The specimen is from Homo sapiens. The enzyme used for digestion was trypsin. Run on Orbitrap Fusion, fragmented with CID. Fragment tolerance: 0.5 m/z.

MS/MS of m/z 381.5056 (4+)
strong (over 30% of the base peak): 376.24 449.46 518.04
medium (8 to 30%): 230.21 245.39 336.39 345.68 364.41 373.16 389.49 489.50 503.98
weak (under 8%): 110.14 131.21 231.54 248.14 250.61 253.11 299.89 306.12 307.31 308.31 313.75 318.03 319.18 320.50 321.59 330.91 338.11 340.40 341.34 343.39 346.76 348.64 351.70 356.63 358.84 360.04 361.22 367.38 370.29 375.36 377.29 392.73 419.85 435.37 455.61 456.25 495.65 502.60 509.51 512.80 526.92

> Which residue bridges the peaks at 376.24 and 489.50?
Between the peaks lies a gap of 113.26, matching leucine or isoleucine (L/I), for which the residue mass is 113.08.

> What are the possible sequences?
[+229.1629]-RLWVLHLK[+229.1629]
P(correct): 99%
Alternative assignments: none found

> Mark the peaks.
110.14 imm H; 245.39 y2++; 313.75 y3++; 345.68 b6+++; 370.29 y4++; 376.24 y1; 377.29 y1 13C; 392.73 b4++; 449.46 b5++; 489.50 y2; 518.04 b6++

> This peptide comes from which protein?
Pleckstrin homology domain-containing family G member 1 (PLEKHG1, Q9ULL1), residues 405 to 412.

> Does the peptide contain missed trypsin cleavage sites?
1, namely after R1.

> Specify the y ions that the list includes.
y1, y2, y3 and y4.

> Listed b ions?
b4, b5 and b6.